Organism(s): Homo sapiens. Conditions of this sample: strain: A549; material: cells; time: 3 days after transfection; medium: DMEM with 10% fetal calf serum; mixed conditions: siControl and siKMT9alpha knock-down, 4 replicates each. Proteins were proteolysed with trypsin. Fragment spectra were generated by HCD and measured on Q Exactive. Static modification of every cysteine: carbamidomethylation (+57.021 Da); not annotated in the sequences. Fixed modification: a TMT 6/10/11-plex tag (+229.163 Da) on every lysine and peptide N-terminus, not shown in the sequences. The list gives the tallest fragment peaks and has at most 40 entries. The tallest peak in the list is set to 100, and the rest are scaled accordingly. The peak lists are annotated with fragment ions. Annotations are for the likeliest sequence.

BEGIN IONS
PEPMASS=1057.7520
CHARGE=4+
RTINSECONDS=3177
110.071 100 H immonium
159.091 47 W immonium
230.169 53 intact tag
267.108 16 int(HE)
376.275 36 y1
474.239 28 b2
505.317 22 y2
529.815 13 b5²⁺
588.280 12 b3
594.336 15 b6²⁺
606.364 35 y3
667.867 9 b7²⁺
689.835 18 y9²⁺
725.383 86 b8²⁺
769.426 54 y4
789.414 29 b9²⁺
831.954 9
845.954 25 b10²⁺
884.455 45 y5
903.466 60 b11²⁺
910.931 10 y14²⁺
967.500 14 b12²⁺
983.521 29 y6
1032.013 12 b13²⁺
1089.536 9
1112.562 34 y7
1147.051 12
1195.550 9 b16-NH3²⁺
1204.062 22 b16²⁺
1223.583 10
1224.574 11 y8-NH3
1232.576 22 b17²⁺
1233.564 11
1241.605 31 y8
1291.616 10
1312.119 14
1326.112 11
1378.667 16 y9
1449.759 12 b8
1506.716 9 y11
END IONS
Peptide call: EDNLKEFDQLDQENDDGWAGAHEEVDYTEK selected as M+1 (confidence 85%) or EDNLKEFDQLDQEN(deam)DDGWAGAHEEVDYTEK (confidence 5%)
Modifications: only the fixed ones
Molecular formula: C174[13C]12H275N42[15N]3O67
Calculated mass: 4225.9809 Da
Intensity explained: 92%
Cleavages seen: 23 of 29
Protein: Protein PRRC2A (PRRC2A, P48634)
Precursor neutral mass: 4226.979 Da (M+1 peak)
Order not fixed by the main ion series: E1-D2, L4-K5, N14-D16, W18-A19, G20-A21